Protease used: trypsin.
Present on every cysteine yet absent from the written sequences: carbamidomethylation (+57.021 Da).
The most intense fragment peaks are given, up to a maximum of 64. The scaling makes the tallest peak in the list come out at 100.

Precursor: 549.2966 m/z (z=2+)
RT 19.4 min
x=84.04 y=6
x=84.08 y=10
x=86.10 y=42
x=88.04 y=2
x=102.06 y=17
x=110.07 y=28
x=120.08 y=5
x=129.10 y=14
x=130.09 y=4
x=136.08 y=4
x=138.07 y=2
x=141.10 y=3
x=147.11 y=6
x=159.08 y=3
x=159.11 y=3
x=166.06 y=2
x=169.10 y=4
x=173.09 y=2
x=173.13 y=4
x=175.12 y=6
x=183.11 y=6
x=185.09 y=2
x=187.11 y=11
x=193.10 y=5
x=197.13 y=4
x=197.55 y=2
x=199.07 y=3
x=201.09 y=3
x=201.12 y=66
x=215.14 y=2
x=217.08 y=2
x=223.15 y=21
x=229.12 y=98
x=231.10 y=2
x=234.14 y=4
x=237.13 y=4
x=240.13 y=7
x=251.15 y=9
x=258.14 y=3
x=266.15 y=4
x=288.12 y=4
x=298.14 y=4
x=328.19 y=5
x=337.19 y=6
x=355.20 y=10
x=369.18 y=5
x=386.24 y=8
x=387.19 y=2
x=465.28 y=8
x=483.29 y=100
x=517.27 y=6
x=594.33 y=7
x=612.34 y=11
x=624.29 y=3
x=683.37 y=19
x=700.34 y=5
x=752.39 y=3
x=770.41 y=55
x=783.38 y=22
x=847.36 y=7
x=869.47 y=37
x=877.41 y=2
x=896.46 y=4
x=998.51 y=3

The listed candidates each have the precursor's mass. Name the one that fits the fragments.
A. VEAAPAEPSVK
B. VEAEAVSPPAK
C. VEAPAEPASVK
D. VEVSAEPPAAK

Option D, VEVSAEPPAAK. Per candidate, the matched b and y ions number 4 for A, 5 for B, 4 for C and 10 for D.

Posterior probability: 0.99
Explained peaks:
84.04  E-18 immonium
84.08  K-17 immonium
102.06  E immonium
129.10  y1-18
130.09  y1-17
141.10  PA-28 internal
147.11  y1
159.08  SA internal
159.11  VS-28 internal
169.10  PA internal
173.09  AE-28 internal
187.11  VS internal
201.09  AE internal
201.12  a2
229.12  b2
240.13  PAA internal
258.14  VSA internal
266.15  PPA internal
288.12  SAE internal
298.14  AEP internal
328.19  b3
337.19  PPAA internal
386.24  y4
387.19  EVSA internal
483.29  y5
594.33  y6-18
612.34  y6
683.37  y7
752.39  y8-18
770.41  y8
869.47  y9
998.51  y10